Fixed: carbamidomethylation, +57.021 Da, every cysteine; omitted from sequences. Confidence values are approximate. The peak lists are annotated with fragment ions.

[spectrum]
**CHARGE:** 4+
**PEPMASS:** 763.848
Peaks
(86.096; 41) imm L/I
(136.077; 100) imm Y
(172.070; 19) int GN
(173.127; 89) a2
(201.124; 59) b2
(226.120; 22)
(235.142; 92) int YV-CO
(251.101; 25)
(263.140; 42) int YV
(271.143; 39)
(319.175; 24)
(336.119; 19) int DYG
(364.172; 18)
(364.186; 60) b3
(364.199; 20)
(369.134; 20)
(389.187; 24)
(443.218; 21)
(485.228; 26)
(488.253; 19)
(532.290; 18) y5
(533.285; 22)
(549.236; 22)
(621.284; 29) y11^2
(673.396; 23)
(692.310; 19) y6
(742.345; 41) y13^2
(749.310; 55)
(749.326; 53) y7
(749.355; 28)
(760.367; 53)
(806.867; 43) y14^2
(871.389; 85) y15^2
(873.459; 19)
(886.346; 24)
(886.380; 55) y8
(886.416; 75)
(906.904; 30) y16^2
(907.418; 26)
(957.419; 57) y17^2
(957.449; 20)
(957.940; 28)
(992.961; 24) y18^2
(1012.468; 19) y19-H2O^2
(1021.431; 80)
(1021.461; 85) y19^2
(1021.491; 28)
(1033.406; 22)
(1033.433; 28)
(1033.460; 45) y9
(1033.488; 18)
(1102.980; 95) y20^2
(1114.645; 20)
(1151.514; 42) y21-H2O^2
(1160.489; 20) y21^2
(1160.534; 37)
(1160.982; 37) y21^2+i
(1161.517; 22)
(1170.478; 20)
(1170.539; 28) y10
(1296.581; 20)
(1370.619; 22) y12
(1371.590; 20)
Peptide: SIYVGNVDYGATAEELEAHFHGCGSVNR (confidence 0.99)
Elemental formula: C131H194N38O45S | Order taken from the database: S1-I2, V4-V7, G24-R28

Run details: Source organism: Homo sapiens. Enzyme used for proteolysis: trypsin. Instrument used: TripleTOF 5600.